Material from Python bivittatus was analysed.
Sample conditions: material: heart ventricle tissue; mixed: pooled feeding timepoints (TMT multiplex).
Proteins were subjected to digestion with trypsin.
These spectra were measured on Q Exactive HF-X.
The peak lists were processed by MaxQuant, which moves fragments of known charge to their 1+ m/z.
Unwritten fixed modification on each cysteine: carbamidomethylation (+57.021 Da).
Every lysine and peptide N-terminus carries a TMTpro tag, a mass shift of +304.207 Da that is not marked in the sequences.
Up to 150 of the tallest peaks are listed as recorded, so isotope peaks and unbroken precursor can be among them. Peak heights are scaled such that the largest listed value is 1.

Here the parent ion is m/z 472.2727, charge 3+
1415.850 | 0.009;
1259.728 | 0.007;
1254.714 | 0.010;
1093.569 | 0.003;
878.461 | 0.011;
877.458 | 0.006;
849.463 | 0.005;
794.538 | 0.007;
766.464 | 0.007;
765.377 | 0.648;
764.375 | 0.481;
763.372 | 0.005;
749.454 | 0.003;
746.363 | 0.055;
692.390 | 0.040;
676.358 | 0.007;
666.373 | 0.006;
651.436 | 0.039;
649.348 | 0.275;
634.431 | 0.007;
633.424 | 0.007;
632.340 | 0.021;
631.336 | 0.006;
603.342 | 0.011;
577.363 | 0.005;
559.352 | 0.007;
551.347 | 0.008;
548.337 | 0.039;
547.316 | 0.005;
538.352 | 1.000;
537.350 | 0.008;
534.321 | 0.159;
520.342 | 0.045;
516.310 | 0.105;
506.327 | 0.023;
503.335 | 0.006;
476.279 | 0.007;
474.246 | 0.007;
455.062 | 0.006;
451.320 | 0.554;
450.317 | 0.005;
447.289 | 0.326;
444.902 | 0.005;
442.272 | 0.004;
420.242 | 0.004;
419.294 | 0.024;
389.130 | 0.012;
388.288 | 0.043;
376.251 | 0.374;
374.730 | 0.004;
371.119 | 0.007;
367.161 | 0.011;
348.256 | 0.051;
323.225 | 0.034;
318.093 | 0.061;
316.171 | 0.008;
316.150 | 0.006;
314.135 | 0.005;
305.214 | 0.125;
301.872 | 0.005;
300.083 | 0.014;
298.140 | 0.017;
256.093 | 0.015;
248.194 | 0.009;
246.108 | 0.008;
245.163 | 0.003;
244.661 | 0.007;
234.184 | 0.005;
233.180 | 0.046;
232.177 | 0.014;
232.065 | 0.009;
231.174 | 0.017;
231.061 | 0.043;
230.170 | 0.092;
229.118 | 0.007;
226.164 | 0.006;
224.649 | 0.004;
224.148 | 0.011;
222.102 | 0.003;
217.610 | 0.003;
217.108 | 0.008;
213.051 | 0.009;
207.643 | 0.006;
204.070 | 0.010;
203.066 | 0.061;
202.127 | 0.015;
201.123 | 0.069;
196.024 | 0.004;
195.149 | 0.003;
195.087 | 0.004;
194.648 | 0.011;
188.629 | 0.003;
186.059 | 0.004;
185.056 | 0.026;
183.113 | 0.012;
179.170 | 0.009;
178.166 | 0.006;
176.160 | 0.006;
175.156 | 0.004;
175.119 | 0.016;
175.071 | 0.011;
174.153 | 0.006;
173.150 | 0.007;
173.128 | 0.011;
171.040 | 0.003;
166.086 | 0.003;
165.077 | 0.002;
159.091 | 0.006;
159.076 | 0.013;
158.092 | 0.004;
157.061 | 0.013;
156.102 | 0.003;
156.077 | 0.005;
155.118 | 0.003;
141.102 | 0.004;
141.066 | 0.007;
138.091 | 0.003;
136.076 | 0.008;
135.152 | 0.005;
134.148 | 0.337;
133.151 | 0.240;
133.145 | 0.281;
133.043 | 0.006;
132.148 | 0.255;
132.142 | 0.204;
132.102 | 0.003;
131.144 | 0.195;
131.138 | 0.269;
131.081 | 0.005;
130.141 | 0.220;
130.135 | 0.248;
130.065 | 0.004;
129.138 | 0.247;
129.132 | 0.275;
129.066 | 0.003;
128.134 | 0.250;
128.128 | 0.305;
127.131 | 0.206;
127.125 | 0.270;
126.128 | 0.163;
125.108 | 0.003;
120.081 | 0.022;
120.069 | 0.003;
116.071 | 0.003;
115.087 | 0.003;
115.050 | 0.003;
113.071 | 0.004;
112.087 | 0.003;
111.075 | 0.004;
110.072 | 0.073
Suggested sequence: AASDDLSK (0.99)
Mods: only the fixed ones
Monoisotopic mass: 1413.7961 Da
Mass error: +0.2 ppm
Intensity explained: 84%
Cleavages seen: 7 of 7
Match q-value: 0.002
Source protein: Vinculin (VCL, A0A9F2N7E9)
Fragment annotation: 538.352 (y2) | 451.320 (y1) | 764.375 (b5) | 376.251 (b1) | 134.148 (reporter) | 447.289 (b2) | 128.128 (reporter) | 133.145 (reporter) | 649.348 (b4) | 129.132 (reporter) | 127.125 (reporter) | 131.138 (reporter) | 132.148 (reporter) | 128.134 (reporter) | 130.135 (reporter) | 129.138 (reporter) | 133.151 (reporter) | 130.141 (reporter) | 127.131 (reporter) | 132.142 (reporter) | 131.144 (reporter) | 126.128 (reporter) | 534.321 (b3) | 305.214 (intact tag) | 516.310 (b3-H2O) | 201.123 (int. LS) | 203.066 (int. SD) | 318.093 (int. SDD) | 746.363 (b5-H2O) | 348.256 (a1) | 520.342 (y2-H2O) | 231.061 (int. DD) | 651.436 (y3) | 185.056 (int. SD-H2O) | 419.294 (a2) | 506.327 (a3) | 298.140 (int. DLS-H2O) | 202.127 (int. LS isotope) | 300.083 (int. SDD-H2O) | 159.076 (int. AS) | 389.130 (int. ASDD) | 183.113 (int. LS-H2O) | 175.071 (int. SD-CO) | 173.128 (int. LS-CO) | 204.070 (int. SD isotope) | 232.065 (int. DD isotope) | 229.118 (int. DL) | 766.464 (y4) | 633.424 (y3-H2O) | 141.066 (int. AS-H2O) | 877.458 (b6) | 631.336 (b4-H2O) | 316.150 (int. DLS) | 226.164 (y1++) | 849.463 (a6) | 135.152 (reporter) | 131.081 (int. AS-CO) | 186.059 (int. SD-H2O isotope) | 374.730 (y4-H2O++)